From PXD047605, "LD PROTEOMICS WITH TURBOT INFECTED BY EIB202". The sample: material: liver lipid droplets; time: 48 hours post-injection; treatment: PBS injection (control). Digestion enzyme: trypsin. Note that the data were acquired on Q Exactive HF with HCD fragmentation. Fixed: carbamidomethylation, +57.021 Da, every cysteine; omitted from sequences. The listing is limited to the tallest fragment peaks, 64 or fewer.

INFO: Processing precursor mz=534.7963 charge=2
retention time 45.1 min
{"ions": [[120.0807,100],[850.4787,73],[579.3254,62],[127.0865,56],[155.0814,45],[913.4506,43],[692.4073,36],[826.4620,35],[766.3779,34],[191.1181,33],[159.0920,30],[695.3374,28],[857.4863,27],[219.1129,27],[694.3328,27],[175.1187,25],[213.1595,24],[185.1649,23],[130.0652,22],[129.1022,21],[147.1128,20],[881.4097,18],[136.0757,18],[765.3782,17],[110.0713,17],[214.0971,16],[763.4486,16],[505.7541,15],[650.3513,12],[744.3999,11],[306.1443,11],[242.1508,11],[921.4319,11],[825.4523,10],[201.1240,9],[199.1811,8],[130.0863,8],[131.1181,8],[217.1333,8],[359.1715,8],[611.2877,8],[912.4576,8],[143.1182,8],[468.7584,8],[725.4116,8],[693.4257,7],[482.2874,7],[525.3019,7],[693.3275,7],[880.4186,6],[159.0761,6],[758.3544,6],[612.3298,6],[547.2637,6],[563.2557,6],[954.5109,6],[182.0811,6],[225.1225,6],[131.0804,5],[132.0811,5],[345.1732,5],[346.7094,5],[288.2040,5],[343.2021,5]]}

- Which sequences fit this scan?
  1. FASALGAYLR (confident)

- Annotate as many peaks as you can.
  120.0807 immonium F | 136.0757 immonium Y | 175.1187 y_1 | 191.1181 a_2 | 219.1129 b_2 | 242.1508 ALG internal | 288.2040 y_2 | 306.1443 b_3 | 346.7094 y_6++ | 359.1715 b_4-H2O | 579.3254 y_5 | 692.4073 y_6 | 763.4486 y_7 | 850.4787 y_8

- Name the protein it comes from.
  Fibronectin type-III domain-containing protein (F2P81_011343, A0A6A4SYD7), residues 877 to 886 (not unique: other genes encoding it, 2).